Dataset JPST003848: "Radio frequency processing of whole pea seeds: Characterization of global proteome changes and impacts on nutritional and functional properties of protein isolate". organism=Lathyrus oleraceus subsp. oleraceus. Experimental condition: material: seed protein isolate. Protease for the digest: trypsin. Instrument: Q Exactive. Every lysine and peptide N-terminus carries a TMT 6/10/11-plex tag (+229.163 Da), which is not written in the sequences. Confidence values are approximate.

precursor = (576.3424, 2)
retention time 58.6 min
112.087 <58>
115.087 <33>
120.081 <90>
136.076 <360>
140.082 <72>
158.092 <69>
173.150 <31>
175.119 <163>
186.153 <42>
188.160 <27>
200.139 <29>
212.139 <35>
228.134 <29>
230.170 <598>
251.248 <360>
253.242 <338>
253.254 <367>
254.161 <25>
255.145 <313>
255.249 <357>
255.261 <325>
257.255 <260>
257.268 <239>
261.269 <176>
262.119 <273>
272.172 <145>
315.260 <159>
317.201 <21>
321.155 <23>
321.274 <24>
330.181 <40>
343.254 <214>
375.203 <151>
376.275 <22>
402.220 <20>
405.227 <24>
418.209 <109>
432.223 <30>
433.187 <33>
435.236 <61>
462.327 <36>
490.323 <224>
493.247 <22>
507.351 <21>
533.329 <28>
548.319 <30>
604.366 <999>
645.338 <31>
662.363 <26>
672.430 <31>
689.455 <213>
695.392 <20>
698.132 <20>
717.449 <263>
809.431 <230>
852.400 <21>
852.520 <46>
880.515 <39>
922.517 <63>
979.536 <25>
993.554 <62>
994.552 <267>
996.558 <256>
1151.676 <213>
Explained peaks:
mz,ion
604.37,b3
230.17,cleaved tag
136.08,immonium Y
255.15,y2-NH3
717.45,b4
809.43,y6
490.32,b2
343.25,b1
689.46,a4
1151.68,parent
175.12,y1
315.26,a1
375.20,int(FNI)
272.17,y2
418.21,y3-NH3
120.08,immonium F
158.09,y1-NH3
435.24,y3
112.09,immonium R-NH3
852.52,a5
880.52,b5
462.33,a2
645.34,y5-NH3
548.32,y4
662.36,y5
254.16,y2-H2O
Best candidate: IFNIYPR
How sure: confident, 99%
PTMs: only the fixed ones; Calculated monoisotopic mass: 1150.6702 Da; Error: +0.1 ppm; Explained intensity: 54%; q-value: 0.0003